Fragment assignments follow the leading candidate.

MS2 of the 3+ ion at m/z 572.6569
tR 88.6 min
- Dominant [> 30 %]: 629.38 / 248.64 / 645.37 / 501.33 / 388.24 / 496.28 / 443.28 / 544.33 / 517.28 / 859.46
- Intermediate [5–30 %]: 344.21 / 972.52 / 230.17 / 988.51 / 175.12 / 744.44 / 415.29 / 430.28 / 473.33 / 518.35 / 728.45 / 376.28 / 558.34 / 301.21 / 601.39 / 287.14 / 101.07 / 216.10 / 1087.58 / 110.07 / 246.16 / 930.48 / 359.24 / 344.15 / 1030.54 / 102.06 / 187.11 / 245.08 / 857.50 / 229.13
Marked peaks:
175.12: y1
246.16: y2
359.24: y3
430.28: y4
558.34: y5
645.37: y6
744.44: y7
859.46: y8
988.51: y9
1087.58: y10
301.21: b1
388.24: b2
501.33: b3
629.38: b4
728.45: b5
857.50: b6
972.52: b7
229.13: y2-NH3
473.33: a3
601.39: a4
187.11: VS internal
216.10: SQ internal
245.08: ED internal
287.14: SQA internal
344.15: VED internal
101.07: imm Q
102.06: imm E
230.17: cleaved tag
Putative IDs:
* (tmt)-ASIQVEDVSQALAR: near certain
Molecular formula: C70[13C]4H127N20[15N]O25; Monoisotopic mass: 1714.9417 Da; Share of listed intensity explained: 66%; Bond coverage: 13 of 13; Source protein: DUF4349 domain-containing protein (Dhaf_2837, B8FXE2); Location: 221-234; Organism: Desulfitobacterium hafniense; Neutral mass: 1714.949 Da; Peptide ends: one end was not made by the enzyme; Residues the ladder does not order: none

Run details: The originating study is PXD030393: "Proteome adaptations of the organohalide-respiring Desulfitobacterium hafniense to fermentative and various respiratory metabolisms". Species of origin: Desulfitobacterium hafniense DCB-2. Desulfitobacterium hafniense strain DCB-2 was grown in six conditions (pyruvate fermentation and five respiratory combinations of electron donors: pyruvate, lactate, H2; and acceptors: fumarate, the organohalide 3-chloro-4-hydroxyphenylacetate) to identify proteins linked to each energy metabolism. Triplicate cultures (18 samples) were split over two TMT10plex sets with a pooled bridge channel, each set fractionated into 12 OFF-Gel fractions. The sample: strain: DCB-2; material: cells; extract: OFF-Gel peptide fraction; fraction: 01. enzyme=trypsin. For these measurements the instrument was Orbitrap Fusion Lumos and fragmentation was done by HCD.